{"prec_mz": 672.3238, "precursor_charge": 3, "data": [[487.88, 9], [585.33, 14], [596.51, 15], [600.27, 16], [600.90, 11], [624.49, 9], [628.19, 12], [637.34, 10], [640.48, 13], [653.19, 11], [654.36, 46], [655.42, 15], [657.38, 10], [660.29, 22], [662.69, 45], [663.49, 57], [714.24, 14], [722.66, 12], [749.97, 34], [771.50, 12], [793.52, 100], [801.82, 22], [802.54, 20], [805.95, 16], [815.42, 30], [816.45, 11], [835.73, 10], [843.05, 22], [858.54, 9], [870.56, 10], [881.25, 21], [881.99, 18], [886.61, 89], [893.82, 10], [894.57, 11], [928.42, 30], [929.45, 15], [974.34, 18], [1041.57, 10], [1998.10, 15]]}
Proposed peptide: TDKEDGDNVILTETAHEK 0.99
Formula: C83H135N23O35
Explained intensity: 26%
Backbone bonds with an ion: 9 of 17
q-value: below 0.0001
Order not shown by the fragments: T1-K3, D5-V9, T14-A15, E17-K18
Peaks accounted for: 585.33: y5, 714.24: y6, 815.42: y7, 928.42: y8, 1041.57: y9, 771.50: y14 2+, 835.73: y15 2+, 974.34: b9, 487.88: b9 2+, 600.90: b11 2+, 801.82: b15 2+, 870.56: b16 2+, 628.19: b6-H2O or y11 2+, 816.45: y7 M+1, 929.45: y8 M+1

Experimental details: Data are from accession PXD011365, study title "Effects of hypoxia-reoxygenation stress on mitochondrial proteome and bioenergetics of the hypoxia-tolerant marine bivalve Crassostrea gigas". Sample species: Magallana gigas. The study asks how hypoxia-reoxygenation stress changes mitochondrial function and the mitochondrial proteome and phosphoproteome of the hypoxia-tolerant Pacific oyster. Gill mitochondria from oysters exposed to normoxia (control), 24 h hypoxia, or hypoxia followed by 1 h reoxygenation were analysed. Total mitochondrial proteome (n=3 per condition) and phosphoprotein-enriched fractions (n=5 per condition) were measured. Gill mitochondria isolated; total proteins separated by 1D PAGE and in-gel trypsin digested (LTQ Orbitrap Classic), or phosphoproteins enriched with Pro-Q Diamond, short 1D PAGE cleanup, in-gel digestion, StageTips; C18 nanoLC, data-dependent CID MS/MS on LTQ Orbitrap Velos. The sample: material: gill mitochondria; extract: phosphoprotein-enriched mitochondrial proteins. The protease here was trypsin. Fragment tolerance: 0.5 m/z.